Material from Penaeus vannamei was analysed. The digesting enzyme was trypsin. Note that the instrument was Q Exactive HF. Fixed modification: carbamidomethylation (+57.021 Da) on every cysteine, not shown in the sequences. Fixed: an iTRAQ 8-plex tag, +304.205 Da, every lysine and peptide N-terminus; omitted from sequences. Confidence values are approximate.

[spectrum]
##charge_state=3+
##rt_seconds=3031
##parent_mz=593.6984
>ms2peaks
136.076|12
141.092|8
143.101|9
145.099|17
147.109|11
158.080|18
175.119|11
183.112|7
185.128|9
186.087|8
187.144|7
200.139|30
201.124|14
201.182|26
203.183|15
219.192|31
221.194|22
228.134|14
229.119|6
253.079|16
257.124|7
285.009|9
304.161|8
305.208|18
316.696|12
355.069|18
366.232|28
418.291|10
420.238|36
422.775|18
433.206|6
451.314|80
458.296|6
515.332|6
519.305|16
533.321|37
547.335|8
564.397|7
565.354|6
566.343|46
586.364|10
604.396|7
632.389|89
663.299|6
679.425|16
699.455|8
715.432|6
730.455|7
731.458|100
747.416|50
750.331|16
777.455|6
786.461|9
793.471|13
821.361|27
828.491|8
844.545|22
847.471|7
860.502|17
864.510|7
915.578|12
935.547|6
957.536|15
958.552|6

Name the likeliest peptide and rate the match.
DLVVIAANLDK
Est. probability: 0.99

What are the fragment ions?
* 185.128 = int. IA
* 186.087 = int. AN
* 200.139 = int. NL-CO
* 201.124 = int. LD-CO
* 228.134 = int. NL
* 229.119 = int. LD
* 257.124 = int. AAN
* 420.238 = b1
* 451.314 = y1
* 533.321 = b2
* 566.343 = y2
* 604.396 = a3
* 632.389 = b3
* 679.425 = y3
* 731.458 = b4
* 793.471 = y4
* 844.545 = b5
* 847.471 = y5-NH3
* 864.510 = y5
* 915.578 = b6
* 935.547 = y6

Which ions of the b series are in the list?
b1, b2, b3, b4, b5 and b6.